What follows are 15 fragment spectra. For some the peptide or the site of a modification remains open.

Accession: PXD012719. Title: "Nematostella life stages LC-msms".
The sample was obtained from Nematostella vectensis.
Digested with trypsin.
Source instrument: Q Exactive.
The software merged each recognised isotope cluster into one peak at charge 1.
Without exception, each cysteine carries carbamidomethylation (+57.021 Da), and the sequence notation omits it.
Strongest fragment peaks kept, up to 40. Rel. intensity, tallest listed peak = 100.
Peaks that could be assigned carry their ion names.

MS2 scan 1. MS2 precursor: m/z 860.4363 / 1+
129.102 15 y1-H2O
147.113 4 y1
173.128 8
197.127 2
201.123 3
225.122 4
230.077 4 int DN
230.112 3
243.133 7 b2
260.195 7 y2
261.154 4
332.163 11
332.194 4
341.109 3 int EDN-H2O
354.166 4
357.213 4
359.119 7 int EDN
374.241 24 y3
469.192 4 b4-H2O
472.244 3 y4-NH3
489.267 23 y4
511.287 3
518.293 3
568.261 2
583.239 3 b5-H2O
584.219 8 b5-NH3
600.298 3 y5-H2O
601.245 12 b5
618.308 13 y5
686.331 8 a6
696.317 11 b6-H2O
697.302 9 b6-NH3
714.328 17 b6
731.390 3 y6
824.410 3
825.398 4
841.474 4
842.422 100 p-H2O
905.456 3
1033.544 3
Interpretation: ELEDNLK
Confidence: almost certain
Mods: none
Precursor mass error: +0.4 ppm
Explained intensity: 80%
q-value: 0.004
Protein: FERM domain-containing protein (NEMVEDRAFT_v1g247943, A7SXF9)
Organism: Nematostella vectensis
Residues whose order the peaks leave open: none

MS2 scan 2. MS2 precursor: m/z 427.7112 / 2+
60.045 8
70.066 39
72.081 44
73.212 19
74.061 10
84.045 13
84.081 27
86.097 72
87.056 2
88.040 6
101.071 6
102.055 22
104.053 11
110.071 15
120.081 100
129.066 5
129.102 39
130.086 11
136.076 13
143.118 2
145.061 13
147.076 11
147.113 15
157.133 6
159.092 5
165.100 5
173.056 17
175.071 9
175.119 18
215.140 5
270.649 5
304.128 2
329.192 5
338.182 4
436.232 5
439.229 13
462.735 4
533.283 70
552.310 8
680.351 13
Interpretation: no confident match

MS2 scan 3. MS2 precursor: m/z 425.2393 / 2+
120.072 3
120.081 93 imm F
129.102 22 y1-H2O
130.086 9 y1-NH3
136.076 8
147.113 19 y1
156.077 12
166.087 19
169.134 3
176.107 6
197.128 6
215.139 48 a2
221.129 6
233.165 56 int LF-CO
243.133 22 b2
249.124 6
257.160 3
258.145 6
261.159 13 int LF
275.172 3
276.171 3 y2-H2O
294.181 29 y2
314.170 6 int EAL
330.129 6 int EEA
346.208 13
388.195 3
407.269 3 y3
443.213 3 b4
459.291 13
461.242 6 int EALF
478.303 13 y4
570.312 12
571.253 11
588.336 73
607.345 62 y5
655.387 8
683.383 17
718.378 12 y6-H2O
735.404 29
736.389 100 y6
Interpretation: IEEALFK
Confidence: highly likely
Mods: none
Precursor mass error: -0.4 ppm
Explained intensity: 67%
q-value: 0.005
Protein: Serine/threonine protein phosphatase 2A regulatory subunit (NEMVEDRAFT_v1g159439, A7RJB0)
Organism: Nematostella vectensis
Residues whose order the peaks leave open: none

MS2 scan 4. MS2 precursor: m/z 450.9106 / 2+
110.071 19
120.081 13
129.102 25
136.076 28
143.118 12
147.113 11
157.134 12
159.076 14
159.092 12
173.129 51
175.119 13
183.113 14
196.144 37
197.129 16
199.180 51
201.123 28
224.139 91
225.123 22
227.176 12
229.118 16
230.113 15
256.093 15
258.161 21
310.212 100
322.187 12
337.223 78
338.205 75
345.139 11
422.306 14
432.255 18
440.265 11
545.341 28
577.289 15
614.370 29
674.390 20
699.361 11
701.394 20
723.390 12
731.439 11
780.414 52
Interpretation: no reliable match

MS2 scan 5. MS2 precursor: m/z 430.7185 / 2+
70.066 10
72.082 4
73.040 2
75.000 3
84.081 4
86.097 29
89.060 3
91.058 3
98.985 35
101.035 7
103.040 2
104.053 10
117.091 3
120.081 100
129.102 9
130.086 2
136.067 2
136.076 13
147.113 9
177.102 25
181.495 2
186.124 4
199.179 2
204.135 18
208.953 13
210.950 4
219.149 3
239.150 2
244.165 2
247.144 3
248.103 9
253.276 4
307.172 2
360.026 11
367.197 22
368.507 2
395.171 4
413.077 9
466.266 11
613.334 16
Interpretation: none found

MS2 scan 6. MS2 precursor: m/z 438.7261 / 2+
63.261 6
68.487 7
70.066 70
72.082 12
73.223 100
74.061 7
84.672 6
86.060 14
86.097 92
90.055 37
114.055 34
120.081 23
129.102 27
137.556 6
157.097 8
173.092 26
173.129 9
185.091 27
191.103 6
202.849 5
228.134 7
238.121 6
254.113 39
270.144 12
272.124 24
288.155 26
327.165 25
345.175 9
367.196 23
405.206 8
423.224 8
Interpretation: no reliable match

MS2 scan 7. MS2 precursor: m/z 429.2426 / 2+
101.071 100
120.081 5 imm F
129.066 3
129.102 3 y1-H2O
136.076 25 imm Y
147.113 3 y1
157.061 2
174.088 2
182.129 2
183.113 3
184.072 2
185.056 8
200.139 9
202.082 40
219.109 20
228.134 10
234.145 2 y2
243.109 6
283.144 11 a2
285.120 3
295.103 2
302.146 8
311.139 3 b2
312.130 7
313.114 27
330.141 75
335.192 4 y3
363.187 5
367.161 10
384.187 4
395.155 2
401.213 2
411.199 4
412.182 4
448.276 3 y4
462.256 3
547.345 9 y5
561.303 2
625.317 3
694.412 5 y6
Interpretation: YFVLTSK
Confidence: highly likely
Mods: none
Precursor mass error: +1.4 ppm
Explained intensity: 17%
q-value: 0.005
Residues whose order the peaks leave open: none

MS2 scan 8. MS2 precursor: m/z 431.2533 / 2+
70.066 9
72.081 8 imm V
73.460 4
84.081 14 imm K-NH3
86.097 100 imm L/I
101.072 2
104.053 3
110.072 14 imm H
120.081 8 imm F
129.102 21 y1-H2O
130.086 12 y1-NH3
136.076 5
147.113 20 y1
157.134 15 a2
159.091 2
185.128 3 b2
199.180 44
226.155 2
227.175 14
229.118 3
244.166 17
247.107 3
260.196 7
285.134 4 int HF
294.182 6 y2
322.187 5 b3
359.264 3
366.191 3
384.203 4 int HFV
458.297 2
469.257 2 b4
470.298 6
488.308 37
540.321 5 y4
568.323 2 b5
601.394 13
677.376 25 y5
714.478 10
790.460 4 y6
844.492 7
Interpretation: ALHFVFK
Confidence: highly likely
Mods: none
Precursor mass error: +1.4 ppm
Explained intensity: 58%
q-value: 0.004
Protein: VOC domain-containing protein (NEMVEDRAFT_v1g179620, A7RM33)
Organism: Nematostella vectensis
Residues whose order the peaks leave open: none

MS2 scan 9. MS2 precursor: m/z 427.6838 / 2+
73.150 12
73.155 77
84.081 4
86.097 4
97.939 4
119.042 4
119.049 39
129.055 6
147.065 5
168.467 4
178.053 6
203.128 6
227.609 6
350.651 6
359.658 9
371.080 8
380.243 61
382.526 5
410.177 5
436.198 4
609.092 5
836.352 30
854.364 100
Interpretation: no peptide assigned

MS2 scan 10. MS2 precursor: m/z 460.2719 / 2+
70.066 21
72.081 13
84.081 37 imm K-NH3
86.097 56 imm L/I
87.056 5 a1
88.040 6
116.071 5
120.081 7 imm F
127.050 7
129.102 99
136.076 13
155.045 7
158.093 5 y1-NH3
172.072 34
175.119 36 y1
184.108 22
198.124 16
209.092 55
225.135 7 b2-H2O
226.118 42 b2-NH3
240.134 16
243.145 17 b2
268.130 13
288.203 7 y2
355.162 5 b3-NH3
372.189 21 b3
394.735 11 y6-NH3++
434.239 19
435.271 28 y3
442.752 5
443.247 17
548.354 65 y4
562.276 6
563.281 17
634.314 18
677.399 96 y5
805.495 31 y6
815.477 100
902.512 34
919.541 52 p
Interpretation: NKEIFLR
Confidence: highly likely
Mods: none
Precursor mass error: +0.6 ppm
Explained intensity: 49%
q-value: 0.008
Residues whose order the peaks leave open: none

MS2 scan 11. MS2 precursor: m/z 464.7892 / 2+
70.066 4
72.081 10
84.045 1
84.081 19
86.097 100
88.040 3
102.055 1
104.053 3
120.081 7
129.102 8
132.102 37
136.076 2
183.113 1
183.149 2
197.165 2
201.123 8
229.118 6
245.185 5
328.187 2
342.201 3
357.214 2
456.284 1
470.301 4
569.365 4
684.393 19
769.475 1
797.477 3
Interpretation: none found

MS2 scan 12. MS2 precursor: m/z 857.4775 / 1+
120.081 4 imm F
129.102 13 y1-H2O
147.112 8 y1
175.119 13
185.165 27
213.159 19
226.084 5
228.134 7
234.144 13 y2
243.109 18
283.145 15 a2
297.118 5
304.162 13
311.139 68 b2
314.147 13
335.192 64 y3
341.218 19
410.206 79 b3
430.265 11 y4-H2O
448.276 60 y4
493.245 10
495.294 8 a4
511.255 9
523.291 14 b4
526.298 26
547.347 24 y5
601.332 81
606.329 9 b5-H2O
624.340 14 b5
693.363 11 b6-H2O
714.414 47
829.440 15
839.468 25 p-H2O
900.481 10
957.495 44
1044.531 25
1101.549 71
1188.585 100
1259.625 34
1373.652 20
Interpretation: YFVLTSK
Confidence: highly likely
Mods: none
Precursor mass error: +0.9 ppm
Explained intensity: 41%
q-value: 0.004
Residues whose order the peaks leave open: Y1-F2

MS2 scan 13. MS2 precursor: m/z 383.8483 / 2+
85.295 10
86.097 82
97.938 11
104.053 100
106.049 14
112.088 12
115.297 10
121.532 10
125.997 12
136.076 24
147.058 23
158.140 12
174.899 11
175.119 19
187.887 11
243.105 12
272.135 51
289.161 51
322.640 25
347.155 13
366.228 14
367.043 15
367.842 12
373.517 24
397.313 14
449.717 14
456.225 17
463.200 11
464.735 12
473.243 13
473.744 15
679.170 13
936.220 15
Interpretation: no peptide assigned

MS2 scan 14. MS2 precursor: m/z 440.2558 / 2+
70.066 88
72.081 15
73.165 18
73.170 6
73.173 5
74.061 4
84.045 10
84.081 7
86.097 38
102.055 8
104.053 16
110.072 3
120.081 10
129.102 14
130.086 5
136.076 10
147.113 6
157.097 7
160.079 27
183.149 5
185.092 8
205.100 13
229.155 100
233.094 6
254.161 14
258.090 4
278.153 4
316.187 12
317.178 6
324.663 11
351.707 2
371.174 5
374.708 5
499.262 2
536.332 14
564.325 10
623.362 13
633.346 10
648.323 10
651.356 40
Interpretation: none found

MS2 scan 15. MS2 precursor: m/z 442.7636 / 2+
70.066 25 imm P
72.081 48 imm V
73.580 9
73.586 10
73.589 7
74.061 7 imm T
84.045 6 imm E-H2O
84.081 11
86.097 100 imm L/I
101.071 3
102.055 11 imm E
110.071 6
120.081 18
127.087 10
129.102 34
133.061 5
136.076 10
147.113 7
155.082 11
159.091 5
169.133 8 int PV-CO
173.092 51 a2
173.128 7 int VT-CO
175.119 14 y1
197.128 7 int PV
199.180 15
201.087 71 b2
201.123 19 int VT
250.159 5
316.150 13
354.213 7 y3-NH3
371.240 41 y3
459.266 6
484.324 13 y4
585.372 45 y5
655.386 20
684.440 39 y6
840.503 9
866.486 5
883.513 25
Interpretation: AEVTIPVR
Confidence: highly likely
Mods: none
Precursor mass error: -0.1 ppm
Explained intensity: 68%
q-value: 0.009
Protein: Tight junction protein ZO-1 (NEMVEDRAFT_v1g242549, A7S398)
Organism: Nematostella vectensis
Residues whose order the peaks leave open: A1-E2, P6-V7